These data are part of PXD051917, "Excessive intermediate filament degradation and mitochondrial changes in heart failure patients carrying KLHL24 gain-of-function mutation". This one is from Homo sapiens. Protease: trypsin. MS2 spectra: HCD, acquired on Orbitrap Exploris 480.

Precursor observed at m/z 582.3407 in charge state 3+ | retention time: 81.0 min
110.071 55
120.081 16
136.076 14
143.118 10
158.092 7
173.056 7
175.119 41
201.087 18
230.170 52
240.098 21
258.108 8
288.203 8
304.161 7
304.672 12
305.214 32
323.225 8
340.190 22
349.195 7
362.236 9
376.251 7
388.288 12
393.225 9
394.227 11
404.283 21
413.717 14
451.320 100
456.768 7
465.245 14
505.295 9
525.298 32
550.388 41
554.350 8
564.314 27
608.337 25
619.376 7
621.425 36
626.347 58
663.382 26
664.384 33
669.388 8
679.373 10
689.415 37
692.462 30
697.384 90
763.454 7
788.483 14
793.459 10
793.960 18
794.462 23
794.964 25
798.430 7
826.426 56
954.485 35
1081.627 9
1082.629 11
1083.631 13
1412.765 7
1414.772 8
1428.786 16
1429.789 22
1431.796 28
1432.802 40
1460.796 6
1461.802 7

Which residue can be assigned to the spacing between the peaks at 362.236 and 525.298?
The step is 163.062; tyrosine (Y) has residue mass 163.063 and matches it.

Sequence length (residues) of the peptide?
11 amino acid residues.

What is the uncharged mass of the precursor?
From (m/z − 1.00728) × 3 we get 1744.000 Da.

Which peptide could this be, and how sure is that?
(tmtpro)-GYTAEQVAAVK(tmtpro)
Confidence in the match: very high
Other contenders: nothing close

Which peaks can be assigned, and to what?
  451.32 y1
  697.38 b4
  626.35 b3
  826.43 b5
  550.39 y2
  621.43 y3
  954.49 b6
  525.30 b2
  305.21 whole tag
  692.46 y4
  608.34 b3-H2O
  136.08 imm(Y)
  679.37 b4-H2O
  362.24 b1
  669.39 a4
  798.43 a5

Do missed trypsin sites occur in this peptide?
No.

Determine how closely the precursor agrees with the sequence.
The m/z calculates to 582.3412, so the error is -0.8 ppm.